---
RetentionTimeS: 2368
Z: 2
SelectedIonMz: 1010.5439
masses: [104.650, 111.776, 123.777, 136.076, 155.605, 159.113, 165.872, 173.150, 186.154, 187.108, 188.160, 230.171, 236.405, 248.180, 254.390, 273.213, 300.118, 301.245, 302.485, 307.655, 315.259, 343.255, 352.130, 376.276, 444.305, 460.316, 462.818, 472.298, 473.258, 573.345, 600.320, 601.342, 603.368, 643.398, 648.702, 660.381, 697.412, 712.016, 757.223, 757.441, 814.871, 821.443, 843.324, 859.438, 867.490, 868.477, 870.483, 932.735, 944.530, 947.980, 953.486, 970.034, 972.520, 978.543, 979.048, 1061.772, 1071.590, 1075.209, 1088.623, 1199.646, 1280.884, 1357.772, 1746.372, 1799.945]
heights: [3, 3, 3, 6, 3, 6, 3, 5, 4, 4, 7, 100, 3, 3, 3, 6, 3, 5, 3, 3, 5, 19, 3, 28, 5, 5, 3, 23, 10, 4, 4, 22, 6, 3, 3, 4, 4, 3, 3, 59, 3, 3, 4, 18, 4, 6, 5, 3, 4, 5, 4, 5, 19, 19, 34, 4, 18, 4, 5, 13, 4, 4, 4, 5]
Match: [TMT6plex]-LEESGGGLVQPGGSM[Oxidation]K[TMT6plex], probability 50%; [TMT6plex]-IEESGGGLVQPGGSM[Oxidation]K[TMT6plex], probability 50%
Leucine and isoleucine cannot be told apart here.
Measured neutral mass: 2019.073 Da
Annotation for the leading candidate: tag ion = 230.171, a1 = 315.259, b1 = 343.255, y1 = 376.276, a2 = 444.305, b2 = 472.298, a3 = 573.345, b3 = 601.342, y4-CH4SO = 603.368, y6-CH4SO = 757.441, y6 = 821.443, b7 = 859.438, a8 = 944.530, b8 = 972.520, p-CH4SO 2+ = 978.543, p-CH4SO 2+ 13C = 979.048, b9 = 1071.590, b10 = 1199.646

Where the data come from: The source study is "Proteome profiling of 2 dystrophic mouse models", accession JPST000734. The analysed material came from Mus musculus. Sample details: strain: C57BL/6 background; material: tibialis anterior muscle; health: mixed: healthy and Duchenne muscular dystrophy models; time: 16 weeks of age; multiplexed genotypes: wild type, mdx, mdx52 (3 mice each); fraction: IEF fraction 47. Digestion of the proteins employed trypsin. Fragmentation: HCD; instrument: Q Exactive.